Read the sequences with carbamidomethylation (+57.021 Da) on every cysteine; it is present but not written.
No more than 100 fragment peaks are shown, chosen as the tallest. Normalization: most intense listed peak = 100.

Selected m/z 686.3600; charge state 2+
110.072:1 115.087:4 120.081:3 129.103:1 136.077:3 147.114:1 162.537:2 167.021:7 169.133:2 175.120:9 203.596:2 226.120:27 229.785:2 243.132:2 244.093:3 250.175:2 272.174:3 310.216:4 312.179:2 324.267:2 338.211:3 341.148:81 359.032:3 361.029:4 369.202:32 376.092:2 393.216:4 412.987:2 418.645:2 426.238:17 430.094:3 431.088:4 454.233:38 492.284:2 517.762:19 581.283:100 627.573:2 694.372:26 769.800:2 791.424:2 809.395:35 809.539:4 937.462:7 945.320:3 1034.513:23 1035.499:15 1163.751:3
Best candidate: (-17.03)-QLIPQDIPDGHR - 99%
Modifications: cyclisation to pyroglutamate on the N-terminus | Chemical formula: C60H94N18O19 | Precursor mass error: +8.1 ppm | Matched intensity: 80% | Taxon: Homo sapiens | Order not fixed by the main ion series: Q1-I3, P8-D9
Peak assignments:
immonium H 110.072
y1 175.120
int PQ 226.120
int QD 244.093
a3 310.216
y2 312.179
b3 338.211
int PQD 341.148
y3 369.202
int IPQD 454.233
y9^2 517.762
y5 581.283
y6 694.372
b7 791.424
y7 809.395
y8 937.462
y9 1034.513

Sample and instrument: The sample comes from Homo sapiens. Fragmentation by HCD.